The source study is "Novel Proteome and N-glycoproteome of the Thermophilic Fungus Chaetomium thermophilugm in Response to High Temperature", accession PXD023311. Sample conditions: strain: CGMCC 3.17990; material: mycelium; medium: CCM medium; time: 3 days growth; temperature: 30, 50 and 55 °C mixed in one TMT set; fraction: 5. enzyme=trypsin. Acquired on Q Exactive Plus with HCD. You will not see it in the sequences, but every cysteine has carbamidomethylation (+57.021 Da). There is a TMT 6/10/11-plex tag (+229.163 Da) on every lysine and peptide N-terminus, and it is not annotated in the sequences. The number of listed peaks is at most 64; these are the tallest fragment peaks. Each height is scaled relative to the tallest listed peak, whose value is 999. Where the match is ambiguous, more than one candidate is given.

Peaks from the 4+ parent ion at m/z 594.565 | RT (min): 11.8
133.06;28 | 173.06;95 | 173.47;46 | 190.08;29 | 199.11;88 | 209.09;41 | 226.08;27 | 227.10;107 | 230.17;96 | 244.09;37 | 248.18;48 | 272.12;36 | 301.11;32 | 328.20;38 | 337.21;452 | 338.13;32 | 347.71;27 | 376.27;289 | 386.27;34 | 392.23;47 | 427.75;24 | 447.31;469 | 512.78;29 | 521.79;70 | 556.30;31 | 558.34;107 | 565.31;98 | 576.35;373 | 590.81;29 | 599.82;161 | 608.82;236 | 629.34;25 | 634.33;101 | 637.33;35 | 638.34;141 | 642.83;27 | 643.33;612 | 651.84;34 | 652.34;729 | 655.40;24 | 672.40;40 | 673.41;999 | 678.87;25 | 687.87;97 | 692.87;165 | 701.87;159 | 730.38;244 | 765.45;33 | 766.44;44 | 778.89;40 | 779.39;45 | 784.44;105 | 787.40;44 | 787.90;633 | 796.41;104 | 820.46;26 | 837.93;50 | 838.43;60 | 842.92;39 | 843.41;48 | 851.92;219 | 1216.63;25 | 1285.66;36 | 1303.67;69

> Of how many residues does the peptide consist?
A total of 18 residues.

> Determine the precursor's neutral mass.
A neutral mass of 2374.231 Da follows from (m/z − 1.00728) × 4.

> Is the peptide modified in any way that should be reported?
No reportable modification.

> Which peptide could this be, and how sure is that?
RPLEETSSSSVGDQPEAK
Estimated confidence: 99%
Lower-ranked matches: n/a

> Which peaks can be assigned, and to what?
376.27	y1
447.31	y2
576.35	y3
673.41	y4
337.21	y4++
386.27	b1
427.75	b5++
521.79	b7++
565.31	b8++
1216.63	b9
608.82	b9++
1303.67	b10
652.34	b10++
701.87	b11++
730.38	b12++
787.90	b13++
851.92	b14++
558.34	y3-H2O
655.40	y4-H2O
328.20	y4-H2O++
784.44	y5-NH3
392.23	y5-H2O++
512.78	b7-H2O++
556.30	b8-H2O++
599.82	b9-H2O++
1285.66	b10-H2O
643.33	b10-H2O++
692.87	b11-H2O++
778.89	b13-H2O++
842.92	b14-H2O++
843.41	b14-NH3++
173.06	internal-GD
199.11	internal-PE-CO
209.09	internal-PE-H2O
227.10	internal-PE
244.09	internal-DQ
272.12	internal-VGD
301.11	internal-GDQ
230.17	cleaved tag
779.39	b13-H2O++ 13C

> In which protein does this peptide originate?
Putative pab1-binding protein (CTHT_0061050, G0SF74, Chaetomium thermophilum), residues 13 to 30.

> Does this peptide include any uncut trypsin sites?
No.